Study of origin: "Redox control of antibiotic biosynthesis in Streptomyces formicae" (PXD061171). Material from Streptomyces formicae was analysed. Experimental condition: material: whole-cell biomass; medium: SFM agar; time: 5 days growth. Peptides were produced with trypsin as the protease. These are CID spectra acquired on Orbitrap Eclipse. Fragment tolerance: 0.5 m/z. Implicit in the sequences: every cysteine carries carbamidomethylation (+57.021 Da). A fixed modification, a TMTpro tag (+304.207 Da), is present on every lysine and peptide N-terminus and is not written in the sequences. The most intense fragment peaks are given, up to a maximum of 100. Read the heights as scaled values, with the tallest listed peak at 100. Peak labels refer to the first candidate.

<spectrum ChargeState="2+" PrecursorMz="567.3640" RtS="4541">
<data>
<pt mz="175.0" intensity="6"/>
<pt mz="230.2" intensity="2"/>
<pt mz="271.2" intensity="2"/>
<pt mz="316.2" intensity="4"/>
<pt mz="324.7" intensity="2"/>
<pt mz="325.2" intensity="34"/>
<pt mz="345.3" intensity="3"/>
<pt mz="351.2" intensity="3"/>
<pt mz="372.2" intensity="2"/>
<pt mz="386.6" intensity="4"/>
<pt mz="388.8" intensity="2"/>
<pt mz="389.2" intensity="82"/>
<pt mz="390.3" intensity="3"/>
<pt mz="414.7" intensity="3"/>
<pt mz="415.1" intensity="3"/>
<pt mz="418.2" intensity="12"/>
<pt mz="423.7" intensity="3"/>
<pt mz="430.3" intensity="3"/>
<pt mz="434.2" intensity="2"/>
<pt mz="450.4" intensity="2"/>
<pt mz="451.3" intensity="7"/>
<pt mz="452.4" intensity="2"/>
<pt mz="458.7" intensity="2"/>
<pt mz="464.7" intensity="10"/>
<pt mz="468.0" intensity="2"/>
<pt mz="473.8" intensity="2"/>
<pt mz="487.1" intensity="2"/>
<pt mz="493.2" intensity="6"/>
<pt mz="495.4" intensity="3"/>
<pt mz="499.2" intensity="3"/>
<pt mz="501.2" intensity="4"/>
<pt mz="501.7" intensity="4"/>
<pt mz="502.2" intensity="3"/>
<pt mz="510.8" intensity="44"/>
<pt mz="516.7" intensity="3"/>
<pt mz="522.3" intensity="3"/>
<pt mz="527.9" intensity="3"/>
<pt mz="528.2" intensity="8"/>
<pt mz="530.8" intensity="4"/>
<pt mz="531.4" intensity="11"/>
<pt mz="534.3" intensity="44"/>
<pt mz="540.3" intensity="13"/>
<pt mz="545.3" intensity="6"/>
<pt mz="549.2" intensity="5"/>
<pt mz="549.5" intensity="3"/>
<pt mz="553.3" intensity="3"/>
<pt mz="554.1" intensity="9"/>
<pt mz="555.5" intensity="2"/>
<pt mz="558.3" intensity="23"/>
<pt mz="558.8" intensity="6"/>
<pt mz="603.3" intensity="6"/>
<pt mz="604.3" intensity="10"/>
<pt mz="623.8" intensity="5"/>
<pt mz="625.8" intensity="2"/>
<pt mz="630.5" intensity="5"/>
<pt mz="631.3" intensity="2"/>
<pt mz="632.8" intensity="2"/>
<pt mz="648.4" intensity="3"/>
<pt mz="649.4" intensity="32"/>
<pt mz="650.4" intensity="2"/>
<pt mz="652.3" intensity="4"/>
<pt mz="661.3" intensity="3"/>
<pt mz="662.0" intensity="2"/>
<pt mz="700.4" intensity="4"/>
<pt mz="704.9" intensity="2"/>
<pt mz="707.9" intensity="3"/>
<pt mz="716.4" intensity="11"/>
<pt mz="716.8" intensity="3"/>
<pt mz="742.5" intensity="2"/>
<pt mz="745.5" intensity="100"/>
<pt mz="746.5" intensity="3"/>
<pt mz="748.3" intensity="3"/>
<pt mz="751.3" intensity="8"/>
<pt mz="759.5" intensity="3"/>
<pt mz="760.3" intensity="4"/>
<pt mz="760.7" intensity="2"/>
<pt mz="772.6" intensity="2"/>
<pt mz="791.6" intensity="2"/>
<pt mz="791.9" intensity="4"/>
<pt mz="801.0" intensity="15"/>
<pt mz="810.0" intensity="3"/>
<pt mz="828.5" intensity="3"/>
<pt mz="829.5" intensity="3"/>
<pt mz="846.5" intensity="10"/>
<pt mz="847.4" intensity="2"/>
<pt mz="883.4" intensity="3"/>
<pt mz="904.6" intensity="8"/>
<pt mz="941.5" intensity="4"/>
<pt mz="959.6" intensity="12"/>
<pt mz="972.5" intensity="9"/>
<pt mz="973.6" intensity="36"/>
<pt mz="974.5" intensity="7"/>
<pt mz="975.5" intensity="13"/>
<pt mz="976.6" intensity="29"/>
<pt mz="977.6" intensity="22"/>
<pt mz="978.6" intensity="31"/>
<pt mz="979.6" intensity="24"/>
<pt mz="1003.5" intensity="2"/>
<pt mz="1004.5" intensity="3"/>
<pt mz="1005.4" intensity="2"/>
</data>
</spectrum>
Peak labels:
- 175.0: y1+ +R
- 389.2: y3+ +TL
- 603.3: y5+ +VD
- 716.4: y6+ +I
- 418.2: b1+ +L
- 531.4: b2+ +I
- 630.5: b3+ +V
- 745.5: b4+ +D
- 846.5: b5+ +T
- 959.6: b6+ +L
- 372.2: y3-NH3+
- 828.5: b5-H2O+
- 941.5: b6-H2O+
- 558.3: precursor-H2O++
- 746.5: b4+ isotope
- 847.4: b5+ isotope
Best match: LIVDTLR
P(correct): 99%
Could also be: nothing close
PTMs: only the fixed ones; Chemical formula: C45[13C]7H93N11[15N]2O14; Calculated monoisotopic mass: 1132.7140 Da; Precursor error: -0.5 ppm; Share of listed intensity explained: 33%; Neutral mass: 1132.713 Da; Order not shown by the fragments: none